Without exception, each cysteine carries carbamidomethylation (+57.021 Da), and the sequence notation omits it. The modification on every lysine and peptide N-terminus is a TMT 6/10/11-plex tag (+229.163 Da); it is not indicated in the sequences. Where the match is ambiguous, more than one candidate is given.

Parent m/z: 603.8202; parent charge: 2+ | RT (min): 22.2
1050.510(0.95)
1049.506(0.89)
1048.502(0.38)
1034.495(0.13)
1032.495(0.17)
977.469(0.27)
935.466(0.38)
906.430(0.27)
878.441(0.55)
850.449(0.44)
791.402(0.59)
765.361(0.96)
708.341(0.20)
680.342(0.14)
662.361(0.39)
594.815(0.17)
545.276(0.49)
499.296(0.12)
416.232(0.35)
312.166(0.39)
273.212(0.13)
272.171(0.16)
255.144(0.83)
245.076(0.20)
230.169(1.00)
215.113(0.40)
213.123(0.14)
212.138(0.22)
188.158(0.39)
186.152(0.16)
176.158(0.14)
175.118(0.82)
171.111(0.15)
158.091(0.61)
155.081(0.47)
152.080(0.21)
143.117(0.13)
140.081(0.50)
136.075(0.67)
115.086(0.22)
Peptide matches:
#1 ADEYGLGPR (prob. 0.99)
PTMs: only the fixed ones; Elemental formula: C50[13C]4H84N13[15N]O17; Calculated mass: 1205.6243 Da; Cleavages seen: 8 of 8; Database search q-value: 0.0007; From protein: Gamma-coat protein (HaLaN_05981, A0A699YK76); Position in protein: 920-928; Precursor neutral mass: 1205.626 Da; Order not shown by the fragments: none
Interpreted peaks: y1 175.118; y2 272.171; y5 499.296; y6 662.361; y7 791.402; y8 906.430; b2 416.232; b3 545.276; b4 708.341; b5 765.361; b6 878.441; b7 935.466; y1-NH3 158.091; y2-NH3 255.144; y3-NH3 312.166; a1 273.212; a4 680.342; a6 850.449; parent-H2O^2 594.815; int. GL-CO 143.117; int. GP 155.081; int. GL 171.111; int. DE 245.076; imm. Y 136.075; cleaved tag 230.169

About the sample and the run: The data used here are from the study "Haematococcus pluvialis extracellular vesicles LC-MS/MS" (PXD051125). Experimental condition: organism: Haematococcus pluvialis; material: extracellular vesicles from culture medium; treatment: high light (350 µmol/m2/s) and sodium acetate (45 mM) stress; extract: exosome protein extraction kit, tryptic peptides; method: TMT labelling, HPLC fractionation, LC-MS/MS. Digestion protease: trypsin.